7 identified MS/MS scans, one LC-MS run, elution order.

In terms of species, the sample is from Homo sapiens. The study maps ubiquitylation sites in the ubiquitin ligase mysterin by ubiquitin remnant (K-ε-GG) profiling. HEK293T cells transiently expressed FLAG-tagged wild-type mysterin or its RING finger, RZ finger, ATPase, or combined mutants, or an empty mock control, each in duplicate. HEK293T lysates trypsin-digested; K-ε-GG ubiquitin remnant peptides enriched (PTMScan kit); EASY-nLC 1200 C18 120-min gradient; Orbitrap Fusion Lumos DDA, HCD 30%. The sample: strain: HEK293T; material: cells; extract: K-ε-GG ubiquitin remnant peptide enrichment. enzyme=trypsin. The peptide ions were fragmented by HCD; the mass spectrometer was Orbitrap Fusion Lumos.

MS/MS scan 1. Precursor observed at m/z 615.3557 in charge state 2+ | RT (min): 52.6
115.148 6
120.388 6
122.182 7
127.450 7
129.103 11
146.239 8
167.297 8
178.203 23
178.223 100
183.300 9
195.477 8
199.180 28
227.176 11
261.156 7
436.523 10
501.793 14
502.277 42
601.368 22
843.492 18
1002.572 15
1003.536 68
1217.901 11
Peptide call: LIC(+57.02)K(+114.04)AELIR
P(correct): 0.90
Other contenders: none in contention
Peak annotations: 1003.536 y7, 502.277 y7++, 199.180 a2, 601.368 y5, 227.176 b2

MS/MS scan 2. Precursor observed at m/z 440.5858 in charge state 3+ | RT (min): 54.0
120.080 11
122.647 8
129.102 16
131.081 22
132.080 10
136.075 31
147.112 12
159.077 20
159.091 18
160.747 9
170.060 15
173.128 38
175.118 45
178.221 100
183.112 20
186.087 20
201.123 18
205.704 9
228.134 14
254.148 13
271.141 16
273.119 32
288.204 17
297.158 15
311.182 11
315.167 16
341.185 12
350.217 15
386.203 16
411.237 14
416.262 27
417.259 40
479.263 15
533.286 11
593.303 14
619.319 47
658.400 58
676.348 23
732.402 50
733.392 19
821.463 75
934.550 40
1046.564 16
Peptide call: ISANLYK(+114.04)QLR
P(correct): 0.99
Other contenders: none in contention
Peak annotations: 821.463 y5, 658.400 y4, 175.118 y1, 934.550 y6, 173.128 a2, 273.119 internal-SAN, 136.075 imm. Y, 416.262 y3, 183.112 b2-H2O, 201.123 b2, 288.204 y2, 386.203 b4, 411.237 y5++, 254.148 b3-H2O

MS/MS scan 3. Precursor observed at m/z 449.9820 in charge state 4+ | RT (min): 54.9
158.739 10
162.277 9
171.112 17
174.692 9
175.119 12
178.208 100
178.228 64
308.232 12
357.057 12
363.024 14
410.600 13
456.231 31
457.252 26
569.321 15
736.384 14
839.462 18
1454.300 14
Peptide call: GIAVMDK(+114.04)EGNVLGHSR
P(correct): 0.90
Other contenders: none in contention
Peak annotations: 456.231 y4, 171.112 b2, 569.321 y5, 175.119 y1

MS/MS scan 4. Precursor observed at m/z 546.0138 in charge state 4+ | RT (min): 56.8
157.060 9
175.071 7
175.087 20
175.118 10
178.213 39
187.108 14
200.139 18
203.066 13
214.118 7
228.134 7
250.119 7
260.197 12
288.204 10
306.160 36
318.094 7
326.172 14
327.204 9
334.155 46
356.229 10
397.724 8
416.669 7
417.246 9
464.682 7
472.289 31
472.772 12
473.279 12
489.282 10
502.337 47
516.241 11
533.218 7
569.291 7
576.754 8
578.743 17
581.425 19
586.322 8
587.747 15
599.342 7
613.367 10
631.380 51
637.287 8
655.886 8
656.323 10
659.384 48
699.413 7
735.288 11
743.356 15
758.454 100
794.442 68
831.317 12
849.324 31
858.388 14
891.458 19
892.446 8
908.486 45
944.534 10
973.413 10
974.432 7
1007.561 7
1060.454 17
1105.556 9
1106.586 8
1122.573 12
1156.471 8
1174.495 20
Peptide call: GGSDDSSKDPIDVNYEK(+114.04)LK
P(correct): 0.90
Other contenders: none in contention
Peak annotations: 794.442 y5, 631.380 y4, 502.337 y3, 908.486 y6, 849.324 b9, 1174.495 b12, 891.458 y6-NH3, 578.743 b12-H2O++, 587.747 b12++, 326.172 internal-DPI, 831.317 b9-H2O, 260.197 y2, 1122.573 y8, 613.367 y4-H2O, 1105.556 y8-NH3, 397.724 y5++, 1156.471 b12-H2O, 637.287 b13++, 464.682 b10-H2O++, 318.094 internal-SDD, 1007.561 y7

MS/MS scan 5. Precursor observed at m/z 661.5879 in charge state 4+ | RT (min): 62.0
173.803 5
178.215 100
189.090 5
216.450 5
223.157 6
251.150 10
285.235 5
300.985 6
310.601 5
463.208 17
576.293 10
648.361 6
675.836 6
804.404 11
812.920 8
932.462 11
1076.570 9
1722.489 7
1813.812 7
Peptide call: HLPK(+114.04)AHILAC(+57.02)APSNSGADLLC(+57.02)QR
P(correct): 0.90
Other contenders: none in contention
Peak annotations: 463.208 y3, 932.462 y8, 804.404 y6, 576.293 y4, 251.150 b2, 812.920 b14++, 223.157 a2

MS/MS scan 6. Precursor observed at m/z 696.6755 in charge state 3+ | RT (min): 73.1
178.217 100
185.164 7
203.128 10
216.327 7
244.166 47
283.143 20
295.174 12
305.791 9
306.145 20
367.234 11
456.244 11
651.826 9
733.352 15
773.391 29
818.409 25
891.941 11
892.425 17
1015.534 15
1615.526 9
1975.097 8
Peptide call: AAYFGIYDTAK(+114.04)GM(+15.99)LPDPK
P(correct): 0.90
Other contenders: none in contention
Peak annotations: 244.166 y2, 773.391 y7, 818.409 y14++, 306.145 b3, 1015.534 y8, 733.352 y12++, 891.941 y15++, 456.244 y4, 651.826 y11++

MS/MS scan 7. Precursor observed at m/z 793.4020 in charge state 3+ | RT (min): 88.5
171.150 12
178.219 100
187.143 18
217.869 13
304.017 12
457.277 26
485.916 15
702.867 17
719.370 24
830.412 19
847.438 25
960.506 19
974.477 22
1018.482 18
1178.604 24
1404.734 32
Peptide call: TLK(+114.04)PGTMMPEAFLQEAQIMK
P(correct): 0.90
Other contenders: none in contention
Peak annotations: 1404.734 y12, 457.277 b3, 847.438 y7, 719.370 y6, 1178.604 y10, 974.477 b8, 960.506 y8, 830.412 b14++, 187.143 a2, 702.867 y12++